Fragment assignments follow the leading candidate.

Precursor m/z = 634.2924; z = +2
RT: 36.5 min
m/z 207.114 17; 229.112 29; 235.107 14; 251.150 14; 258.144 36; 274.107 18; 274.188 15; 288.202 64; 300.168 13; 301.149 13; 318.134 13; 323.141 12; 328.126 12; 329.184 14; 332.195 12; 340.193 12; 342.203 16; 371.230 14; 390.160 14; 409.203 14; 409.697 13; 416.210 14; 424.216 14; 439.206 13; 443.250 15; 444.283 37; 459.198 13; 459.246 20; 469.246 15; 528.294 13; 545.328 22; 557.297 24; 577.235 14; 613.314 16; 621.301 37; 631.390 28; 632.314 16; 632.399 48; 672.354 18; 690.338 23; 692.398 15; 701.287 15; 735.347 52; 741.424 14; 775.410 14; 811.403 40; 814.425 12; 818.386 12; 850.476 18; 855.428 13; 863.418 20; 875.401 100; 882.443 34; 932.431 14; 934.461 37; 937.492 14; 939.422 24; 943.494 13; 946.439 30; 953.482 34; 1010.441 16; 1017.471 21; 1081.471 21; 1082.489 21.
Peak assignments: [(258.144, "b3"), (288.202, "y2"), (329.184, "b4"), (621.301, "y5"), (701.287, "b8-NH3"), (735.347, "y6"), (818.386, "y7-CH4SO"), (875.401, "y8-CH4SO"), (946.439, "y9-CH4SO"), (1010.441, "y9"), (1017.471, "y10-CH4SO"), (1081.471, "y10")]
Top hit: SVAAGM(ox)NAM(ox)DLR
Confidence: confident
Modifications: oxidation on M6 and oxidation on M9
Formula: C49H86N16O19S2
Monoisotopic mass: 1266.5697 Da
Precursor mass error: +0.5 ppm
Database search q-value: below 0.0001
Measured neutral mass: 1266.570 Da

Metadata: Biological source: Arabidopsis thaliana. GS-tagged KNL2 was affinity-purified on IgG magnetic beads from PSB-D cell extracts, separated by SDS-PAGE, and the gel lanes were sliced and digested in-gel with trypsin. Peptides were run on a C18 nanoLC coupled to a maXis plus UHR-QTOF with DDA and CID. The protease used was trypsin. Acquisition was done on maXis.